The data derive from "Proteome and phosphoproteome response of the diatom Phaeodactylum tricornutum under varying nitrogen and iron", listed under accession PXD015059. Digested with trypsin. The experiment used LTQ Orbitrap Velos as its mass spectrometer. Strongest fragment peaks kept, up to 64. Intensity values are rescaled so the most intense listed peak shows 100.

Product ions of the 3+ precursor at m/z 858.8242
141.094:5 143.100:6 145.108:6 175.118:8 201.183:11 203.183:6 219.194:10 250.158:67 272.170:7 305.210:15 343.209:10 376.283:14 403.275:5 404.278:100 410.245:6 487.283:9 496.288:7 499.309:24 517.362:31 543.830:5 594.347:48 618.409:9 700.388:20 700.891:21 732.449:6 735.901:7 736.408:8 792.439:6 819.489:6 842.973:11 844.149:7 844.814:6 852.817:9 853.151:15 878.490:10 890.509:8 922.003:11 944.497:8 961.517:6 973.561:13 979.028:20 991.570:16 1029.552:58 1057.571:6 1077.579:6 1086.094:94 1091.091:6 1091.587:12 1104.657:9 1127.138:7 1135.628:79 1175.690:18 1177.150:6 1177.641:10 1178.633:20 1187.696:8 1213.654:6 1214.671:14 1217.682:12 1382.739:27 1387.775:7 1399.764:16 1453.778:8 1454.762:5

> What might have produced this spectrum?
(itraq8)-VITNSATLAPDILAYLDRAPR
Posterior probability: 0.99
Alternatives: none

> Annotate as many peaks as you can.
175.118 y1
250.158 y4^2+
272.170 y2
305.210 whole tag
343.209 y3
376.283 a1
404.278 b1
499.309 y4
517.362 b2
594.347 y10^2+
618.409 b3
700.388 y12^2+
700.891 y12^2+ isotope
732.449 b4
735.901 y13^2+
736.408 y13^2+ isotope
792.439 y14^2+
819.489 b5
842.973 y15^2+
852.817 prec-H2O^3+
853.151 prec-NH3^3+
878.490 y16^2+
890.509 b6
922.003 y17^2+
944.497 y8-NH3
961.517 y8
973.561 b7-H2O
979.028 y18^2+
991.570 b7
1029.552 y19^2+
1057.571 y9-NH3
1077.579 y20-NH3^2+
1086.094 y20^2+
1104.657 b8
1175.690 b9
1187.696 y10
1382.739 y12-NH3
1387.775 b11
1399.764 y12
1453.778 y13-NH3

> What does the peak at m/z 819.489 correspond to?
Identity of m/z 819.489: b5 - the first 5 residues (VITNS), charge 1+.